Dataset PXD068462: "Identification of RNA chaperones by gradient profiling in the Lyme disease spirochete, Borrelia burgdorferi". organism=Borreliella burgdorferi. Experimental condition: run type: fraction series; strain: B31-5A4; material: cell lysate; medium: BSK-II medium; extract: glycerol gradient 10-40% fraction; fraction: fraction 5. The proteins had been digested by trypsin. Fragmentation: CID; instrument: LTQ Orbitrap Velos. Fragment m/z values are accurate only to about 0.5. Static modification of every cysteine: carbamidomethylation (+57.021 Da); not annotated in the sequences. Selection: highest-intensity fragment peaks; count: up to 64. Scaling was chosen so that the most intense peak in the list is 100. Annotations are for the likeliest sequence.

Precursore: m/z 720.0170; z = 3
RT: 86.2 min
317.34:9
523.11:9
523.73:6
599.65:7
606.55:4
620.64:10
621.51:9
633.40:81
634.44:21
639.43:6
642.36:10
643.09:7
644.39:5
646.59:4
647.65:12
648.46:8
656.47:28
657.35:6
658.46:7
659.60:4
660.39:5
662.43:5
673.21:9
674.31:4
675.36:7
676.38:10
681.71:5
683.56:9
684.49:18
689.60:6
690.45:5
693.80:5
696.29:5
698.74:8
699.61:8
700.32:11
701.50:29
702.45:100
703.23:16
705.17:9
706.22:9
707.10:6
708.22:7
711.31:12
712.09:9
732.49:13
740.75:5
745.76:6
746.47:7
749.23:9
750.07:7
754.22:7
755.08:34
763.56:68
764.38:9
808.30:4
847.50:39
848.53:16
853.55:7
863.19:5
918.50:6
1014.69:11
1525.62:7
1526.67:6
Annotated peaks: 633.40 -> y5, 317.34 -> y5²⁺, 732.49 -> y6 +V, 847.50 -> y7 +D, 808.30 -> y13²⁺, 706.22 -> b6, 599.65 -> b10²⁺, 656.47 -> b11²⁺ +I, 1525.62 -> b13 +DV, 763.56 -> b13²⁺, 644.39 -> y11-H2O²⁺, 705.17 -> b12-H2O²⁺ or b12-NH3²⁺, 634.44 -> y5 isotope, 848.53 -> y7 isotope, 1526.67 -> b13 isotope
Putative peptide: SKNVNYFDDDIDVPTFLR 90%
Modified residues: none; Formula: C97H144N24O32; Calculated mass: 2157.0378 Da; Explained intensity: 38%; Backbone bonds with an ion: 6 of 17; Organism: Borreliella burgdorferi; Precursor neutral mass: 2157.029 Da; Order not fixed by the main ion series: S1-N5, F7-D10, P14-R18